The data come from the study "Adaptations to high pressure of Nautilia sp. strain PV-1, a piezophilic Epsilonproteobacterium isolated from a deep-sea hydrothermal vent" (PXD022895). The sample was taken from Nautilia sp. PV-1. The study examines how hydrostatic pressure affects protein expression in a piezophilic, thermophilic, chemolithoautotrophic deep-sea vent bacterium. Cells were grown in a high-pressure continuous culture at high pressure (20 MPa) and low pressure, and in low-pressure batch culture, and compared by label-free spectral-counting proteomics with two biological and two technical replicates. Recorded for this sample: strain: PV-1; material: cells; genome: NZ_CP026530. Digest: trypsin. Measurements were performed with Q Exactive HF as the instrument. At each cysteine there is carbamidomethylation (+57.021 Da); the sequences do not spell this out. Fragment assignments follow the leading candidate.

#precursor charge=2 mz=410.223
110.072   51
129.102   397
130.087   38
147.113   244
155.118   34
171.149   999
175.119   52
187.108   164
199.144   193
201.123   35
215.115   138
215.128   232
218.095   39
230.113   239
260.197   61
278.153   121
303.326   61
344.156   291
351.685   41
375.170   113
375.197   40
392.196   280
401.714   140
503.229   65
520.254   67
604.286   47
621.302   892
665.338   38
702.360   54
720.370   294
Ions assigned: {"147.11": "y1", "278.15": "y2", "392.20": "y3", "520.25": "y4", "621.30": "y5", "720.37": "y6", "199.14": "b2", "129.10": "y1-H2O", "130.09": "y1-NH3", "375.17": "y3-NH3", "503.23": "y4-NH3", "702.36": "y6-H2O", "351.69": "y6-H2O 2+", "171.15": "a2", "401.71": "parent-NH3 2+", "201.12": "int. VT", "230.11": "int. TQ", "344.16": "int. TQN"}
Sequence: VVTQNMK
Est. probability: 0.99
Calculated mass: 818.4320 Da
Backbone bonds with an ion: 6 of 6
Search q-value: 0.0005
Protein: Flagellar motor switch protein FliM (fliM, B9L5V1)
Location: 162-168